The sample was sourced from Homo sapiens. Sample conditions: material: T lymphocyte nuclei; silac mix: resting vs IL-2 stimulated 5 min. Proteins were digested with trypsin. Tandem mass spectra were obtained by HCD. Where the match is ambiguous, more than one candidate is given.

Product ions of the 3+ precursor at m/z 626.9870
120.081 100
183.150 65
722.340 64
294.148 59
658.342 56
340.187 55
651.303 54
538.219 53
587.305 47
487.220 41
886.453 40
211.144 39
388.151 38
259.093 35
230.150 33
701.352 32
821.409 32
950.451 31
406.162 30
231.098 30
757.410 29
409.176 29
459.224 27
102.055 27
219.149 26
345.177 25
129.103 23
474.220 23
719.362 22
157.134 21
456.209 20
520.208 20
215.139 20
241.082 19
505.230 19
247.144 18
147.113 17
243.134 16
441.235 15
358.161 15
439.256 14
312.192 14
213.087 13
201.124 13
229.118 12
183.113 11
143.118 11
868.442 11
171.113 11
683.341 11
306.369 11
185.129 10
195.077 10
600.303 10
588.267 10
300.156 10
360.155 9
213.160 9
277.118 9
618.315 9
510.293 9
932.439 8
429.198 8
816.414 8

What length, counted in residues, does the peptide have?
Its length is 16 residues.

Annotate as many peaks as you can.
y1 = 147.113 | y2 = 294.148 | y3 = 409.176 | y4 = 538.219 | y5 = 651.303 | y6 = 722.340 | y7 = 821.409 | y8 = 950.451 | b2 = 259.093 | b3 = 406.162 | b4 = 505.230 | b5 = 618.315 | b6 = 719.362 | b7 = 816.414 | y1-H2O = 129.103 | y2-CH4SO = 230.150 | y2-NH3 = 277.118 | y3-CH4SO = 345.177 | y4-CH4SO = 474.220 | y4-H2O = 520.208 | y5-CH4SO = 587.305 | y6-CH4SO = 658.342 | y7-CH4SO = 757.410 | y8-CH4SO = 886.453 | y8-H2O = 932.439 | b2-H2O = 241.082 | b3-H2O = 388.151 | b4-H2O = 487.220 | b5-H2O = 600.303 | b6-H2O = 701.352 | a1 = 102.055 | a2 = 231.098 | int(VA-CO) = 143.118 | int(AI-CO) = 157.134 | int(VA) = 171.113 | int(PI-CO) = 183.150 | int(AI) = 185.129 | int(EV-CO) = 201.124 | int(PI) = 211.144 | int(VL) = 213.160 | int(LT) = 215.139 | int(FV-CO) = 219.149 | int(EV) = 229.118 | int(IE) = 243.134 | int(FV) = 247.144 | int(EVA) = 300.156 | int(LTP) = 312.192 | int(PIE) = 340.187 | int(IED) = 358.161 | int(AIED) = 429.198 | int(PIEV) = 439.256 | int(TPIE) = 441.235 | int(PIEVA) = 510.293 | imm(F) = 120.081

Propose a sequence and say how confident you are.
EEFVLTPIEVAIEDM[Oxidation]K, probability 0.99

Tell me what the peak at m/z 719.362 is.
What appears at m/z 719.362 is b6, namely the first 6 residues (EEFVLT), charge 1+.

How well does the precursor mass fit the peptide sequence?
Since the calculated m/z is 626.9850, the error works out to +3.2 ppm.